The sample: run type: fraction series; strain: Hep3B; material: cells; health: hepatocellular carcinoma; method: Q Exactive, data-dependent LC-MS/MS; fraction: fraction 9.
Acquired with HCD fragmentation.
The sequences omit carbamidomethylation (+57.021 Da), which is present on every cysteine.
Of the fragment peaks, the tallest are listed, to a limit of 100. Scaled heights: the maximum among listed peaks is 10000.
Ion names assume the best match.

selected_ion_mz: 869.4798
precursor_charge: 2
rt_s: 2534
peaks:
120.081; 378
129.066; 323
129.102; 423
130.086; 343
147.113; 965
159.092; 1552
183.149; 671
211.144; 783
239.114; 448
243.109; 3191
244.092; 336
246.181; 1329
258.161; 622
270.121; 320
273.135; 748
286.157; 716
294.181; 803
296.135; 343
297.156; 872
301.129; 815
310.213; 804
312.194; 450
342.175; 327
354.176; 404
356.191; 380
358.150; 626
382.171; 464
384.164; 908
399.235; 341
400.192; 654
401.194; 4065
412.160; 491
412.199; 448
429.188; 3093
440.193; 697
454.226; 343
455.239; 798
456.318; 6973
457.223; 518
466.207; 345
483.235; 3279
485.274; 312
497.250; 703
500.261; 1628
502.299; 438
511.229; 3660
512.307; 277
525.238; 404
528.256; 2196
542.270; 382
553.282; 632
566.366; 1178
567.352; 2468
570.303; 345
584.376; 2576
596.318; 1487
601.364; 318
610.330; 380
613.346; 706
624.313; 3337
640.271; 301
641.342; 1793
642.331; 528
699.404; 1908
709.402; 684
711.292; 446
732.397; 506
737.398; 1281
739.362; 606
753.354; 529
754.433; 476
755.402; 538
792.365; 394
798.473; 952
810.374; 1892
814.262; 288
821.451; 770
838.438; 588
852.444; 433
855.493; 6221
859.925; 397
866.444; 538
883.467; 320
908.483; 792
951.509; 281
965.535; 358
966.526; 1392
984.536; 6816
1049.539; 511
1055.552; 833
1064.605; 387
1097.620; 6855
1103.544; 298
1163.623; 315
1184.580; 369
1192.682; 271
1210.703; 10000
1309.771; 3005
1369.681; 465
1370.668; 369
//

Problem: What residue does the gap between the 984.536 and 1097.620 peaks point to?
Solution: Delta = 113.084; match: leucine or isoleucine (L/I) (residue mass 113.084).

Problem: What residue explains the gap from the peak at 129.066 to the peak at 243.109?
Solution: With a residue mass of 114.043, asparagine (N) matches the gap of 114.043.

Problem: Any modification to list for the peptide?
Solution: The answer is no.

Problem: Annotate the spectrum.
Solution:
b2	129.066
y1-18	129.102
y1-17	130.086
y1	147.113
Imm-W	159.092
PI-28 internal	183.149
PI internal	211.144
b3	243.109
DQ internal	244.092
y2	246.181
WV-28 internal	258.161
NW-28 internal	273.135
WV internal	286.157
NW internal	301.129
PIV internal	310.213
GNW internal	358.150
a4	401.194
b4-17	412.160
b4	429.188
DQPI internal	454.226
y4	456.318
GNWV internal	457.223
a5	500.261
b5-17	511.229
b5	528.256
y5-17	567.352
y5	584.376
a6	613.346
b6-17	624.313
b6	641.342
y6	699.404
b7-17	737.398
y7	798.473
y8	855.493
b8-17	866.444
b8	883.467
y9-18	966.526
y9	984.536
y10	1097.620
y11-18	1192.682
y11	1210.703
y12	1309.771

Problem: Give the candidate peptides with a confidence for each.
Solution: AGNWVLIEGVDQPIVK
Estimated probability: 0.99

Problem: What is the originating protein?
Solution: 116 kDa U5 small nuclear ribonucleoprotein component (EFTUD2, Q15029), residues 546 to 561.

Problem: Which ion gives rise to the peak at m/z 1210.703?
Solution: Assignment for m/z 1210.703: y11, i.e. the last 11 residues (LIEGVDQPIVK), charge 1+.